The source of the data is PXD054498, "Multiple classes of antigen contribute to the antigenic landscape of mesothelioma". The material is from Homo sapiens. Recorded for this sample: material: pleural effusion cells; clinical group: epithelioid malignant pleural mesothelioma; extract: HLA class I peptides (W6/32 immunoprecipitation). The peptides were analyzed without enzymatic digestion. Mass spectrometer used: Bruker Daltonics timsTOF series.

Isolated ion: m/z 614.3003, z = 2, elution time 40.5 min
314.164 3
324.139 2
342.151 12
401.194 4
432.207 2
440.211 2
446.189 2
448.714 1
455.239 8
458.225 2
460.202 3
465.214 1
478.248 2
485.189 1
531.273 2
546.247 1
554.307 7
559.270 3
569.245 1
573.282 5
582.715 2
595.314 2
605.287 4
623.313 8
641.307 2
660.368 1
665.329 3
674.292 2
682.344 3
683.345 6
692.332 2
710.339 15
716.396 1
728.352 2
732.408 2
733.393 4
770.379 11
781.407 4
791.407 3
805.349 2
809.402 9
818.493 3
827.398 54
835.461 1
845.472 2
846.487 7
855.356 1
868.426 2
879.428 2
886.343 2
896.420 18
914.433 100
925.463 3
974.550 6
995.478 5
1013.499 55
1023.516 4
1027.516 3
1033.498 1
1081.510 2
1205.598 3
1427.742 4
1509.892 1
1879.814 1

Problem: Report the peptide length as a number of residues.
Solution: Peptide length = 11 residues.

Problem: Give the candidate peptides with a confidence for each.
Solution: DVVSGSEVLHW - 99%

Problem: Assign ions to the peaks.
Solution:
342.151,y2
455.239,y3
554.307,y4
683.345,y5
770.379,y6
827.398,y7
914.433,y8
1013.499,y9
314.164,b3
401.194,b4
458.225,b5
674.292,b7
1023.516,b10
324.139,y2-H2O
665.329,y5-H2O
809.402,y7-H2O
896.420,y8-H2O
448.714,y8-H2O(2+)
995.478,y9-H2O
440.211,b5-H2O
868.426,b9-H2O
605.287,p-H2O(2+)

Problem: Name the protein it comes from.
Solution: StAR-related lipid transfer protein 7, mitochondrial (STARD7, Q9NQZ5), residues 205 to 215.

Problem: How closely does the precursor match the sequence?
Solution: The m/z should be 614.3039 in theory, so the error is -5.8 ppm.